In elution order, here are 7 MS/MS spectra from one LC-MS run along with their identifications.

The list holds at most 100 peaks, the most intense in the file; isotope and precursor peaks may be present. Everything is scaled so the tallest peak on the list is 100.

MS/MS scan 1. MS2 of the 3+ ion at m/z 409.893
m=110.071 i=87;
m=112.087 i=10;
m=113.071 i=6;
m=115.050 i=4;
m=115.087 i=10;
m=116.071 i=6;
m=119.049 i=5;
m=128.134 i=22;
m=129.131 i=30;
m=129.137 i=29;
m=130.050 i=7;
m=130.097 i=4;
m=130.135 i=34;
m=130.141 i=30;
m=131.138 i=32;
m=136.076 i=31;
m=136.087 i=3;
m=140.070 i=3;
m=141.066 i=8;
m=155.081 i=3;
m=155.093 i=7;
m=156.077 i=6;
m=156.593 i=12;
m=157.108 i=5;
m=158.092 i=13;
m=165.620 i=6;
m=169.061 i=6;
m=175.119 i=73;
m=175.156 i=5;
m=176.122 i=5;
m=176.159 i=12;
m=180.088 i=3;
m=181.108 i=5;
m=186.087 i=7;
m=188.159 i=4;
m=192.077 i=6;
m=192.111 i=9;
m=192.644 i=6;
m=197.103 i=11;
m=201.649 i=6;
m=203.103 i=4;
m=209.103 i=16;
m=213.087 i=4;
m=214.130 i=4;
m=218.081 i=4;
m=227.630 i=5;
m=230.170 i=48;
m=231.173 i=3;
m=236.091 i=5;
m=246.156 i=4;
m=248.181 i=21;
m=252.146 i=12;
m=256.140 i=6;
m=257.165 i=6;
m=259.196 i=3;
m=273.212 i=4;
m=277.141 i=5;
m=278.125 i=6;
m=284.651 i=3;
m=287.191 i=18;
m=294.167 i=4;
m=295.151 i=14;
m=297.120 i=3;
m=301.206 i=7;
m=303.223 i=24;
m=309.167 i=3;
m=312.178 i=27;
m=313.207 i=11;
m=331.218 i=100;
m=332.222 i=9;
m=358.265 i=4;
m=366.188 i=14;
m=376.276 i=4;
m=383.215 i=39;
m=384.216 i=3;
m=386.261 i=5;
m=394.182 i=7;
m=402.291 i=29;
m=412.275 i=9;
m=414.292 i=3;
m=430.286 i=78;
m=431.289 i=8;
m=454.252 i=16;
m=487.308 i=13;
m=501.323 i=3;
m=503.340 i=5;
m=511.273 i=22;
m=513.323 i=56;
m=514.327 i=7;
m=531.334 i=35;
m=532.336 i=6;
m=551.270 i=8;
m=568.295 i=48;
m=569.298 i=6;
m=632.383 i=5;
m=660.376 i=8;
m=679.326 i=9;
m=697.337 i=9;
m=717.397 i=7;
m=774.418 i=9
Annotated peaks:
| m/z | ion |
|---|---|
| 175.119 | y1 |
| 312.178 | y2 |
| 156.593 | y2²⁺ |
| 383.215 | y3 |
| 192.111 | y3²⁺ |
| 454.252 | y4 |
| 227.630 | y4²⁺ |
| 511.273 | y5 |
| 256.140 | y5²⁺ |
| 568.295 | y6 |
| 284.651 | y6²⁺ |
| 697.337 | y7 |
| 331.218 | b1 |
| 430.286 | b2 |
| 531.334 | b3 |
| 660.376 | b4 |
| 717.397 | b5 |
| 774.418 | b6 |
| 157.108 | y1-H2O |
| 158.092 | y1-NH3 |
| 294.167 | y2-H2O |
| 295.151 | y2-NH3 |
| 366.188 | y3-NH3 |
| 551.270 | y6-NH3 |
| 679.326 | y7-H2O |
| 412.275 | b2-H2O |
| 513.323 | b3-H2O |
| 303.223 | a1 |
| 402.291 | a2 |
| 503.340 | a3 |
| 632.383 | a4 |
| 115.050 | internal GG |
| 181.108 | internal AH-CO |
| 186.087 | internal GGA |
| 209.103 | internal AH |
| 110.071 | Imm-H |
| 112.087 | Imm-R-NH3 |
| 230.170 | cleaved tag |
| 128.134 | tag reporter |
| 129.131 | tag reporter |
| 129.137 | tag reporter |
| 130.135 | tag reporter |
| 130.141 | tag reporter |
| 131.138 | tag reporter |
| 176.122 | y1 M+1 |
| 231.173 | cleaved tag M+1 |
| 332.222 | b1 M+1 |
| 384.216 | y3 M+1 |
| 431.289 | b2 M+1 |
| 514.327 | b3-H2O M+1 |
| 532.336 | b3 M+1 |
| 569.298 | y6 M+1 |
Best candidate: [+229.1629]-TVTEGGAAHR
P(correct): 99%
Species: Homo sapiens

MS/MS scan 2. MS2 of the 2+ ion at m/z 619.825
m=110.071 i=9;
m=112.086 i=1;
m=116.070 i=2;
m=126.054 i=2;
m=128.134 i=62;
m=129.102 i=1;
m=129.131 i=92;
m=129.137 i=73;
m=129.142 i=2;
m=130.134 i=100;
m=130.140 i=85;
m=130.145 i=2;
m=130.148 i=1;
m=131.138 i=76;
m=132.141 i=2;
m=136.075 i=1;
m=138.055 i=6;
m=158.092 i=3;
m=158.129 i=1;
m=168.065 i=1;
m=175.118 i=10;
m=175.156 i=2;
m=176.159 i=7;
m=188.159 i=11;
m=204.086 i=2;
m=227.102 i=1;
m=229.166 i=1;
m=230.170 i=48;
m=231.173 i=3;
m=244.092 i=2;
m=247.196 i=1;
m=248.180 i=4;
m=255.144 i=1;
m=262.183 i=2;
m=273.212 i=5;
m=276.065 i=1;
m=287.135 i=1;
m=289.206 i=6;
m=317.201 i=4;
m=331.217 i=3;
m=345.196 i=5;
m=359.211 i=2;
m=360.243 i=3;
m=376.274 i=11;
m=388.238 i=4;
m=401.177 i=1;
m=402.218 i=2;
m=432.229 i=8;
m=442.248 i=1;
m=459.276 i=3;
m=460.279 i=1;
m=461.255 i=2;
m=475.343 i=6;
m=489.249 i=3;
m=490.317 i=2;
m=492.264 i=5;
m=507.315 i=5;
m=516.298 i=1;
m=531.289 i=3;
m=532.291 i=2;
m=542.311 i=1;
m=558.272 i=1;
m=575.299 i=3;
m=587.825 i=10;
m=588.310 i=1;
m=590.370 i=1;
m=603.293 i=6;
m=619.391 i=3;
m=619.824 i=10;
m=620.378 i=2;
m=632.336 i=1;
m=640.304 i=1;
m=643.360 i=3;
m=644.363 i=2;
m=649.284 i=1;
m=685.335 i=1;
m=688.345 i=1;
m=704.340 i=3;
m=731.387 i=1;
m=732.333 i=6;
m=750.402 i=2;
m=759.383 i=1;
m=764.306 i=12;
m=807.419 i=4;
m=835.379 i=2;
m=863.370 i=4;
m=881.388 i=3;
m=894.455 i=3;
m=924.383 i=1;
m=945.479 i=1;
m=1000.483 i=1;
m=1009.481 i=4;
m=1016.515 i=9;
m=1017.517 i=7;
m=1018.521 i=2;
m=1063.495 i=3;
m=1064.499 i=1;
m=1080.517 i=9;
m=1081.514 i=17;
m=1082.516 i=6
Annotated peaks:
| m/z | ion |
|---|---|
| 376.274 | y1 |
| 507.315 | y2 |
| 750.402 | y4 |
| 807.419 | y5 |
| 317.201 | b1 |
| 432.229 | b2 |
| 489.249 | b3 |
| 603.293 | b4 |
| 732.333 | b5 |
| 863.370 | b6 |
| 289.206 | a1 |
| 461.255 | a3 |
| 575.299 | a4 |
| 704.340 | a5 |
| 835.379 | a6 |
| 619.824 | parent²⁺ |
| 230.170 | cleaved tag |
| 128.134 | tag reporter |
| 129.131 | tag reporter |
| 129.137 | tag reporter |
| 129.142 | tag reporter |
| 130.134 | tag reporter |
| 130.140 | tag reporter |
| 130.145 | tag reporter |
| 130.148 | tag reporter |
| 131.138 | tag reporter |
| 132.141 | tag reporter M+1 |
| 231.173 | cleaved tag M+1 |
Best candidate: [+229.1629]-SDGNEMK[+229.1629]
P(correct): 95%
Species: Homo sapiens

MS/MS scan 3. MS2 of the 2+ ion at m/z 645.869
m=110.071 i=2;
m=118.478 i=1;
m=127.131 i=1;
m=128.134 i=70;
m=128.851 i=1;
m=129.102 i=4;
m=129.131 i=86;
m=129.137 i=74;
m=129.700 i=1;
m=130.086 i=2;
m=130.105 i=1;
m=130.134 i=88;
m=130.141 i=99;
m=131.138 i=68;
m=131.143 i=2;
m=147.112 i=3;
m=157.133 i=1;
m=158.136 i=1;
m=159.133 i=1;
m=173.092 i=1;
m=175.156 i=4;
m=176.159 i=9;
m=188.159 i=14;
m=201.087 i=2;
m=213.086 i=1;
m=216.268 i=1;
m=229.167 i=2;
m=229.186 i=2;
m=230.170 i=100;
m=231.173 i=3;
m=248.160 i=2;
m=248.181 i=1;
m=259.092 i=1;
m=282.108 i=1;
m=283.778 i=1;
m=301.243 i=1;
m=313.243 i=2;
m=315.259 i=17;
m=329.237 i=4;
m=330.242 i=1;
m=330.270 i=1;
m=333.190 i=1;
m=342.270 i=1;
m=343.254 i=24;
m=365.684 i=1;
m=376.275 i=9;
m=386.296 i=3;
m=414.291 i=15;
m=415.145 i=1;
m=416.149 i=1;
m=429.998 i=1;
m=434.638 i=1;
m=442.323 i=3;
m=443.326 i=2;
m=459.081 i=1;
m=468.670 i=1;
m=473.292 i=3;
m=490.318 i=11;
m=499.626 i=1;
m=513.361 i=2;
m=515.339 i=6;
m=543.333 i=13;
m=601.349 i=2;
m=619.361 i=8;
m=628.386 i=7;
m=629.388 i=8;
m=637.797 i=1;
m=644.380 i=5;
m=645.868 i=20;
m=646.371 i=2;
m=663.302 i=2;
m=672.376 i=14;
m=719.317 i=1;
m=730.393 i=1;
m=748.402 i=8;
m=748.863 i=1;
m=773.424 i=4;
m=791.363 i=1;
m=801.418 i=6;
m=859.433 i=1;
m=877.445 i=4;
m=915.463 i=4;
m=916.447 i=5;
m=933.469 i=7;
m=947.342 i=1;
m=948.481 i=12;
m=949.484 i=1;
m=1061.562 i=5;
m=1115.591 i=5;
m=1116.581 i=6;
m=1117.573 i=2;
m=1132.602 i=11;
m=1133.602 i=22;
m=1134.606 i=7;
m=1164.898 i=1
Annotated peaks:
| m/z | ion |
|---|---|
| 376.275 | y1 |
| 490.318 | y2 |
| 619.361 | y3 |
| 748.402 | y4 |
| 877.445 | y5 |
| 948.481 | y6 |
| 343.254 | b1 |
| 414.291 | b2 |
| 543.333 | b3 |
| 672.376 | b4 |
| 801.418 | b5 |
| 915.463 | b6 |
| 473.292 | y2-NH3 |
| 601.349 | y3-H2O |
| 730.393 | y4-H2O |
| 859.433 | y5-H2O |
| 315.259 | a1 |
| 386.296 | a2 |
| 515.339 | a3 |
| 644.380 | a4 |
| 773.424 | a5 |
| 645.868 | parent²⁺ |
| 230.170 | cleaved tag |
| 127.131 | tag reporter |
| 128.134 | tag reporter |
| 129.131 | tag reporter |
| 129.137 | tag reporter |
| 130.134 | tag reporter |
| 130.141 | tag reporter |
| 131.138 | tag reporter |
| 131.143 | tag reporter |
| 231.173 | cleaved tag M+1 |
| 646.371 | parent²⁺ M+1 |
| 949.484 | y6 M+1 |
Best candidate: [+229.1629]-LAEEENK[+229.1629]
P(correct): 99%
Species: Homo sapiens

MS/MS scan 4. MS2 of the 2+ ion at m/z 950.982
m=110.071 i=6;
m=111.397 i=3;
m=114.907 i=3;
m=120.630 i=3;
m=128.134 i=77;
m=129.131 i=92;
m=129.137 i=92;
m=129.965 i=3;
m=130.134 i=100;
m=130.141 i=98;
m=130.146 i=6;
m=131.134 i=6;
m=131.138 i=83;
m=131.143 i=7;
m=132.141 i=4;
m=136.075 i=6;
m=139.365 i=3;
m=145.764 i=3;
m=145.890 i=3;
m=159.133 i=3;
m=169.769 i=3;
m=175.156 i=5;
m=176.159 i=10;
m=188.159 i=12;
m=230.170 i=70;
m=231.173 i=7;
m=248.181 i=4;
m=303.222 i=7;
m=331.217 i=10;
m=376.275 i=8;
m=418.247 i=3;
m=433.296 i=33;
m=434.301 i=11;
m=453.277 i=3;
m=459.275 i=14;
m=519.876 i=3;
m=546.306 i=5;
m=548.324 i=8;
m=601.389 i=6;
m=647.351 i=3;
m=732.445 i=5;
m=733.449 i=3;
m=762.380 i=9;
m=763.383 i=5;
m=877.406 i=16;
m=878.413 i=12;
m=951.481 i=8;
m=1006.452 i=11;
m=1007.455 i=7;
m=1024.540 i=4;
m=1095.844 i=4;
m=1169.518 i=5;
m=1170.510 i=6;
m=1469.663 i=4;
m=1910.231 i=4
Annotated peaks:
| m/z | ion |
|---|---|
| 376.275 | y1 |
| 433.296 | y2 |
| 548.324 | y3 |
| 732.445 | y5 |
| 1024.540 | y7 |
| 331.217 | b1 |
| 459.275 | b2 |
| 546.306 | b3 |
| 647.351 | b4 |
| 762.380 | b5 |
| 877.406 | b6 |
| 1006.452 | b7 |
| 1169.518 | b8 |
| 303.222 | a1 |
| 136.075 | Imm-Y |
| 230.170 | cleaved tag |
| 128.134 | tag reporter |
| 129.131 | tag reporter |
| 129.137 | tag reporter |
| 130.134 | tag reporter |
| 130.141 | tag reporter |
| 130.146 | tag reporter |
| 131.134 | tag reporter |
| 131.138 | tag reporter |
| 131.143 | tag reporter |
| 132.141 | tag reporter M+1 |
| 231.173 | cleaved tag M+1 |
| 434.301 | y2 M+1 |
| 733.449 | y5 M+1 |
| 763.383 | b5 M+1 |
| 878.413 | b6 M+1 |
| 1007.455 | b7 M+1 |
Best candidate: [+229.1629]-TQSTDDEYALDGK[+229.1629]
P(correct): 99%
Species: Homo sapiens

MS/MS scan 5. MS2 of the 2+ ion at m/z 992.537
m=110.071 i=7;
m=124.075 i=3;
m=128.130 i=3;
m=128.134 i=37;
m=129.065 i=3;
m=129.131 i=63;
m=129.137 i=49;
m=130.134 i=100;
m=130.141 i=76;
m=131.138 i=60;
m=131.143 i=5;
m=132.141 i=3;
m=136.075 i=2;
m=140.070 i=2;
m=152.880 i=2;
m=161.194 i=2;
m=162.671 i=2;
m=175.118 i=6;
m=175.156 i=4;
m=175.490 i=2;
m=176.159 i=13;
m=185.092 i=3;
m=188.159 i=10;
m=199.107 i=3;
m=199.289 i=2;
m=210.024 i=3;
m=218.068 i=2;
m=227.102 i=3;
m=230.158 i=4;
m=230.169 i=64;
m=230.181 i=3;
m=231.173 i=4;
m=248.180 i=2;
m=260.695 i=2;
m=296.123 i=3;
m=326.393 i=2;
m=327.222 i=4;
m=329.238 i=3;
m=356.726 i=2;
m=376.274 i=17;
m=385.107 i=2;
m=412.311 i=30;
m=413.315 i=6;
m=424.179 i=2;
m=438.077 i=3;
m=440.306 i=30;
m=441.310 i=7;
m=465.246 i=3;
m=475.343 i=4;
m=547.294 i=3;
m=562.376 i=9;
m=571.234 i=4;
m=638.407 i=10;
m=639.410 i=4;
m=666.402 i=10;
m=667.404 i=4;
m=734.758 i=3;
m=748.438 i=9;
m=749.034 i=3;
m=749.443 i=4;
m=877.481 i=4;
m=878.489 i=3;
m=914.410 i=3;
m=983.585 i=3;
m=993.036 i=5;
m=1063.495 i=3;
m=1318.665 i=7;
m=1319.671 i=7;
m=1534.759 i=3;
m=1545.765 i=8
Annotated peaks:
| m/z | ion |
|---|---|
| 376.274 | y1 |
| 475.343 | y2 |
| 562.376 | y3 |
| 748.438 | y5 |
| 877.481 | y6 |
| 1318.665 | y10 |
| 327.222 | b1 |
| 440.306 | b2 |
| 666.402 | b4 |
| 412.311 | a2 |
| 638.407 | a4 |
| 571.234 | internal PSEQE |
| 230.169 | cleaved tag |
| 128.130 | tag reporter |
| 128.134 | tag reporter |
| 129.131 | tag reporter |
| 129.137 | tag reporter |
| 130.134 | tag reporter |
| 130.141 | tag reporter |
| 131.138 | tag reporter |
| 131.143 | tag reporter |
| 132.141 | tag reporter M+1 |
| 231.173 | cleaved tag M+1 |
| 413.315 | a2 M+1 |
| 441.310 | b2 M+1 |
| 639.410 | a4 M+1 |
| 667.404 | b4 M+1 |
| 749.443 | y5 M+1 |
| 878.489 | y6 M+1 |
| 1319.671 | y10 M+1 |
Best candidate: [+229.1629]-PLPEPSEQEGESVK[+229.1629]
P(correct): 99%

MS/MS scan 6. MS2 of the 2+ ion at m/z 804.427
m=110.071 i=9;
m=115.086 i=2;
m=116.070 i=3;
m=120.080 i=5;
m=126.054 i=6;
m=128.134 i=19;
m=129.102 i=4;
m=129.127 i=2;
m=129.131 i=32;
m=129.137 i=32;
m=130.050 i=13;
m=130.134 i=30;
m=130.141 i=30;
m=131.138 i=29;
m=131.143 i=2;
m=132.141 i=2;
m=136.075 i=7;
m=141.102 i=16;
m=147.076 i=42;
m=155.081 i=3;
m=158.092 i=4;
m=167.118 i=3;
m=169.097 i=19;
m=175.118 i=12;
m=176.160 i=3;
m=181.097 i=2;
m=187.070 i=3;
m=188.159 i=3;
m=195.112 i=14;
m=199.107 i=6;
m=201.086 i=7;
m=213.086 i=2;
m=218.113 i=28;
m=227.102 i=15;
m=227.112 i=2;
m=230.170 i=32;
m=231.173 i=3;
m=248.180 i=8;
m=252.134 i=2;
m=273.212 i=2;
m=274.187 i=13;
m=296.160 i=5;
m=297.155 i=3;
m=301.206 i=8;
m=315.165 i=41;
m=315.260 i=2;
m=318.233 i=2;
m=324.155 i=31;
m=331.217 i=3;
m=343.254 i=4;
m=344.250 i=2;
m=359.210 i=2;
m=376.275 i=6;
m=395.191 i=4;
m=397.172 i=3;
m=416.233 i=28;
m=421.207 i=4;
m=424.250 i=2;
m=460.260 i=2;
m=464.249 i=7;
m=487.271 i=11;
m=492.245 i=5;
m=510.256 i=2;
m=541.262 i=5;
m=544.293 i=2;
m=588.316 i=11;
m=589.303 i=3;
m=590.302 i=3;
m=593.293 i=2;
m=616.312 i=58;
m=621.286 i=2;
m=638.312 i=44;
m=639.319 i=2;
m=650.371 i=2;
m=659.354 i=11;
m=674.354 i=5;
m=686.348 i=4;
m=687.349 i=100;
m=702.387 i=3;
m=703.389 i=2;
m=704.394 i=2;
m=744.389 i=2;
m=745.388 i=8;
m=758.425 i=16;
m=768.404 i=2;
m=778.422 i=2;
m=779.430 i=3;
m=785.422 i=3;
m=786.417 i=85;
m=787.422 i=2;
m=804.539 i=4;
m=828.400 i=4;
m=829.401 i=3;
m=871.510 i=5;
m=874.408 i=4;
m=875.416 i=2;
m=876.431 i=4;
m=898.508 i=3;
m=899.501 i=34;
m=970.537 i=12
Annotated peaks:
| m/z | ion |
|---|---|
| 147.076 | y1 |
| 218.113 | y2 |
| 315.165 | y3 |
| 541.262 | y5 |
| 638.312 | y6 |
| 301.206 | b1 |
| 416.233 | b2 |
| 487.271 | b3 |
| 616.312 | b4 |
| 687.349 | b5 |
| 786.417 | b6 |
| 899.501 | b7 |
| 970.537 | b8 |
| 201.086 | y2-NH3 |
| 297.155 | y3-H2O |
| 621.286 | y6-NH3 |
| 768.404 | b6-H2O |
| 273.212 | a1 |
| 588.316 | a4 |
| 659.354 | a5 |
| 758.425 | a6 |
| 871.510 | a7 |
| 141.102 | internal AP-CO |
| 167.118 | internal PP-CO |
| 169.097 | internal AP |
| 187.070 | internal DA |
| 195.112 | internal PP |
| 199.107 | internal PE-CO |
| 227.102 | internal PE |
| 324.155 | internal PPE |
| 395.191 | internal APPE |
| 421.207 | internal PPEP |
| 492.245 | internal PPEPA |
| 230.170 | cleaved tag |
| 128.134 | tag reporter |
| 129.127 | tag reporter |
| 129.131 | tag reporter |
| 129.137 | tag reporter |
| 130.134 | tag reporter |
| 130.141 | tag reporter |
| 131.138 | tag reporter |
| 131.143 | tag reporter |
| 132.141 | tag reporter M+1 |
| 231.173 | cleaved tag M+1 |
| 639.319 | y6 M+1 |
| 787.422 | b6 M+1 |
Best candidate: [+229.1629]-ADAEAVLAPPEPAQ
P(correct): 99%
Species: Homo sapiens

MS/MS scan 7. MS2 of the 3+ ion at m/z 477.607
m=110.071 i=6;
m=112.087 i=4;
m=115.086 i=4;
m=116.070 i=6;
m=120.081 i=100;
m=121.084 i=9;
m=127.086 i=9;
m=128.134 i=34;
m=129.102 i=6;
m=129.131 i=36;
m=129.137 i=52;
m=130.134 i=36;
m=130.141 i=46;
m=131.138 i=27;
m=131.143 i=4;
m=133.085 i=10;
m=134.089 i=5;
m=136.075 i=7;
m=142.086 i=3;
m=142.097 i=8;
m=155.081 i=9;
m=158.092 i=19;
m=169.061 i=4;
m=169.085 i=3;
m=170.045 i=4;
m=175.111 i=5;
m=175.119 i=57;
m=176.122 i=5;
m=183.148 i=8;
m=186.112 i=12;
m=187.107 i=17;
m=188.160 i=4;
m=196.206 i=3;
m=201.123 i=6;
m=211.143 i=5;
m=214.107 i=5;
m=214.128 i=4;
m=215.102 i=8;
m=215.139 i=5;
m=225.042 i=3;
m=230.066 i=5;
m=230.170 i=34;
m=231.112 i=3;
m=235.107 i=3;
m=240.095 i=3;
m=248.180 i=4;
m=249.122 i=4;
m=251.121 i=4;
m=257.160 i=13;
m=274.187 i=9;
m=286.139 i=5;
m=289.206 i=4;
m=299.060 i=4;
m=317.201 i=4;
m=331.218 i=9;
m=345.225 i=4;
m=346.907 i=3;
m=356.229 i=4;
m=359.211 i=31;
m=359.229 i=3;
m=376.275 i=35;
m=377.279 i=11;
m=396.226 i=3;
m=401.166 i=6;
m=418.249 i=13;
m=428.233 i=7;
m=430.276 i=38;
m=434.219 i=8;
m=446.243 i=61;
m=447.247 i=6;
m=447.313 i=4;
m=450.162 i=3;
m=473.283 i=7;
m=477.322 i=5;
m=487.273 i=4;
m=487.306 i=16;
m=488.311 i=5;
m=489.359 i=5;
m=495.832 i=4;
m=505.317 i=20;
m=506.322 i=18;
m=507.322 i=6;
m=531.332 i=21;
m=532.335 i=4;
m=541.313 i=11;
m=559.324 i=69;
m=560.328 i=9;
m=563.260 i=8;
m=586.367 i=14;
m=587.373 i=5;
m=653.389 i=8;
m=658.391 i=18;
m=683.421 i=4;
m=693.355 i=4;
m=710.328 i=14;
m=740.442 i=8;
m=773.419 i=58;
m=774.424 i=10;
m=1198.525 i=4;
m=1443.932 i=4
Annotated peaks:
| m/z | ion |
|---|---|
| 175.119 | y1 |
| 274.187 | y2 |
| 430.276 | y4 |
| 359.211 | b1 |
| 446.243 | b2 |
| 559.324 | b3 |
| 658.391 | b4 |
| 773.419 | b5 |
| 158.092 | y1-NH3 |
| 257.160 | y2-NH3 |
| 356.229 | y3-NH3 |
| 428.233 | b2-H2O |
| 541.313 | b3-H2O |
| 331.218 | a1 |
| 418.249 | a2 |
| 531.332 | a3 |
| 187.107 | internal VD-CO |
| 201.123 | internal SI |
| 215.102 | internal VD |
| 286.139 | internal VEG |
| 401.166 | internal DVEG |
| 112.087 | Imm-R-NH3 |
| 230.170 | cleaved tag |
| 128.134 | tag reporter |
| 129.131 | tag reporter |
| 129.137 | tag reporter |
| 130.134 | tag reporter |
| 130.141 | tag reporter |
| 131.138 | tag reporter |
| 131.143 | tag reporter |
| 176.122 | y1 M+1 |
| 447.247 | b2 M+1 |
| 532.335 | a3 M+1 |
| 560.328 | b3 M+1 |
| 774.424 | b5 M+1 |
Best candidate: [+229.1629]-ESIVDVEGVVR
P(correct): 99%
Species: Homo sapiens

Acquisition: Source organism: Homo sapiens. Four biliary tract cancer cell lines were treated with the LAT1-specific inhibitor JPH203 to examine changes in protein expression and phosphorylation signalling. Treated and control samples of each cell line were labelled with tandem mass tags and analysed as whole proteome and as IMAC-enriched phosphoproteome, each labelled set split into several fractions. Sample details: strain: KKU-100; material: biliary tract cancer cells; extract: whole proteome. Peptides were generated by digestion with trypsin. Measured on Q Exactive.